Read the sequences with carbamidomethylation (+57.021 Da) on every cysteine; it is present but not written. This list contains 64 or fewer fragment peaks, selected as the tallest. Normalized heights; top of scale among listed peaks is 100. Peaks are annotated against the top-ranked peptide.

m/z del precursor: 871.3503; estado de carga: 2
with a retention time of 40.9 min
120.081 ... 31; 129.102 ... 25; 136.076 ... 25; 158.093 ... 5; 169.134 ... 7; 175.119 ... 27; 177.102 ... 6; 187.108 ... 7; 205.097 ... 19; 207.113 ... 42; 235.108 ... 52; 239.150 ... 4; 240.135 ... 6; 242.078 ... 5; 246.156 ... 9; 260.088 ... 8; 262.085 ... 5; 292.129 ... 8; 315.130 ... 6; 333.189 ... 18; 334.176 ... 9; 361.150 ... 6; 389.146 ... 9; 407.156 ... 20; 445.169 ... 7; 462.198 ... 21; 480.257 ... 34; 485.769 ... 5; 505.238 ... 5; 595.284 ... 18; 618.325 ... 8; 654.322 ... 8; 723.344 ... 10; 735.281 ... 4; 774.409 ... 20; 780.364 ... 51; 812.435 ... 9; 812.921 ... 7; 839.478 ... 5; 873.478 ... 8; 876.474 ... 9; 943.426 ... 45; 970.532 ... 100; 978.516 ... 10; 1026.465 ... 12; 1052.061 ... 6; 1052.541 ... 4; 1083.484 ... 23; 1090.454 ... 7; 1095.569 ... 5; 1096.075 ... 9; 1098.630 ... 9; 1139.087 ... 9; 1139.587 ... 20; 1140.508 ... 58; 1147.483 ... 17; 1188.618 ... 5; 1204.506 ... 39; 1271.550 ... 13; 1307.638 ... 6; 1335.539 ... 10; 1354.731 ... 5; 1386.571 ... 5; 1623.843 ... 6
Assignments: 175.119 -> y1 +R | 246.156 -> y2 +A | 333.189 -> y3 +S | 480.257 -> y4 +F | 595.284 -> y5 +D | 723.344 -> y6 +Q | 780.364 -> y7 +G | 943.426 -> y8 +Y | 1090.454 -> y9 +M[+15.9949] | 1147.483 -> y10 +G | 1204.506 -> y11 +G | 1335.539 -> y12 +M | 205.097 -> b2 +FG | 292.129 -> b3 +S | 407.156 -> b4 +D | 158.093 -> y1-17 | 1026.465 -> y9-64 | 1083.484 -> y10-64 | 1140.508 -> y11-64 | 1271.550 -> y12-64 | 1386.571 -> y13-64 | 389.146 -> b4-18 | 735.281 -> b8-64 | 177.102 -> a2 | 242.078 -> internal-GSD-18 | 260.088 -> internal-GSD | 262.085 -> internal-GGM[+15.9949] | 120.081 -> F immonium | 136.076 -> Y immonium
Sequences that fit:
1. FGSDMGGM[+15.9949]YGQDFSAR | high, 99%
Modified residues: oxidation on M8
Chemical formula: C73H104N20O26S2
Theoretical neutral mass: 1740.6872 Da
Explained intensity: 54%
Bond coverage: 14 of 15
Protein match: Oxidoreductase (FRAAL0954, Q0RS45)
Taxon: Frankia alni
Observed mass: 1740.686 Da
Residues the ladder does not order: F1-G2
Probable co-eluting peptide: AYVSSFGFKGPDQQKPVGVLSGGER, 3+, precursor 870.78. Ions: 235.108 -> b2 | 334.176 -> b3 | 505.238 -> y5 | 774.409 -> y8 | 873.478 -> y9 | 970.532 -> y10 | 1098.630 -> y11 | 1623.843 -> y16

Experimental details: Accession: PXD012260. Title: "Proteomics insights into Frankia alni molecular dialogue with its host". The sample originates from Frankia alni ACN14a. Recorded for this sample: strain: ACN14a. Digested with trypsin. Acquisition instrument: Q Exactive.